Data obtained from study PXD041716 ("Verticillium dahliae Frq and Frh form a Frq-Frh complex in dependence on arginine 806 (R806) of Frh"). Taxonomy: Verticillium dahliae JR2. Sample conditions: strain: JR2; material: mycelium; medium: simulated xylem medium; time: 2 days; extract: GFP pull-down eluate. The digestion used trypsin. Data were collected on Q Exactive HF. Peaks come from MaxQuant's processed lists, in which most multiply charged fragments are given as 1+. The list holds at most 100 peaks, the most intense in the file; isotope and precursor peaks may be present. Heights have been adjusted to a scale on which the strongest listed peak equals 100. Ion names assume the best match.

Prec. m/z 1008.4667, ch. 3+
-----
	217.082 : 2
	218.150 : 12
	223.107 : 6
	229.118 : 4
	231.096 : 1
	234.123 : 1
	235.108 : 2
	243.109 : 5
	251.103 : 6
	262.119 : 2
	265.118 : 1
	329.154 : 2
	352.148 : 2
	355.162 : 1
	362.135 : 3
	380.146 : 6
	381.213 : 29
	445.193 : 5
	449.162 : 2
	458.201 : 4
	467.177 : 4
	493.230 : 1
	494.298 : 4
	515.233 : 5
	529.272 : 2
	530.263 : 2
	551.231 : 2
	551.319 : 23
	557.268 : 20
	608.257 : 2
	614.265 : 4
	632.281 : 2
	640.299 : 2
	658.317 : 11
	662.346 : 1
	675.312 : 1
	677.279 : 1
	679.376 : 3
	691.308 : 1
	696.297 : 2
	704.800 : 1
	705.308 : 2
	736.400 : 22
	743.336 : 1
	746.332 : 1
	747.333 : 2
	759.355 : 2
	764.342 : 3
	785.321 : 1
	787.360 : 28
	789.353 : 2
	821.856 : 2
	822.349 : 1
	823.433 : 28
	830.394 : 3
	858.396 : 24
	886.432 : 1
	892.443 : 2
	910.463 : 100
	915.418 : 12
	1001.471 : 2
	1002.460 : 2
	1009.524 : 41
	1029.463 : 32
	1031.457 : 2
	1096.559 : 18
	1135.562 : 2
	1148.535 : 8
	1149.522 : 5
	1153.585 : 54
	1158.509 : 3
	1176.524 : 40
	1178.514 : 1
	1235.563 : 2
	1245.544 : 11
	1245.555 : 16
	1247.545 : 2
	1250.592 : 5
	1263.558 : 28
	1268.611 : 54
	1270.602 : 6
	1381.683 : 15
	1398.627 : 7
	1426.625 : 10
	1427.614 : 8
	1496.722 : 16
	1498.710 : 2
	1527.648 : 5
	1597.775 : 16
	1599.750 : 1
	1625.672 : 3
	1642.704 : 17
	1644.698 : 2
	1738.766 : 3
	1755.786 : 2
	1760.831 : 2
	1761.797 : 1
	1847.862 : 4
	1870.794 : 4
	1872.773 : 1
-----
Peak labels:
mz,ion
217.082,int TD
218.150,y2+
223.107,int SY-CO
229.118,int EV
231.096,int TE
234.123,int NF-CO
235.108,int FS
243.109,int AGN
251.103,int SY
262.119,int NF
265.118,int YT
329.154,b3+
352.148,int SYT
362.135,int YTD-H2O
380.146,int YTD
381.213,y3+
445.193,int TDLD
458.201,b4+
467.177,int SYTD
493.230,int YTDL
494.298,y4+
515.233,b10++
529.272,a5+
551.319,y5+
557.268,b5+
632.281,b12++
640.299,b6-H2O+
658.317,b6+
662.346,y6-NH3+
679.376,y6+
705.308,b13-NH3++
736.400,y7+
764.342,b14++
787.360,b7+
821.856,b15++
823.433,y8+
858.396,b8+
892.443,y9-H2O+
910.463,y9+
915.418,b9+
1001.471,a10+
1002.460,p-H2O+++
1029.463,b10+
1096.559,y11+
1135.562,y12-H2O+
1148.535,a11+
1153.585,y12+
1158.509,b11-H2O+
1176.524,b11+
1235.563,a12+
1245.555,b12-H2O+
1250.592,y13-H2O+
1263.558,b12+
1268.611,y13+
1381.683,y14+
1398.627,a13+
1426.625,b13+
1496.722,y15+
1597.775,y16+
1625.672,b15-NH3+
1642.704,b15+
1738.766,b16-NH3+
1755.786,b16+
1760.831,y17+
1847.862,y18+
1870.794,b17+
Suggested sequence: GDREVTEAGNFSYTDLDGSVSSGQGLYAK
P(correct): 99%
PTMs: none | Formula: C128H195N35O50 | Theoretical neutral mass: 3022.3792 Da | Precursor mass error: -0.3 ppm | Matched intensity: 86% | Cleavages seen: 24 of 28 | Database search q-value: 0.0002 | Species: Verticillium dahliae | Termini: one end was not made by the enzyme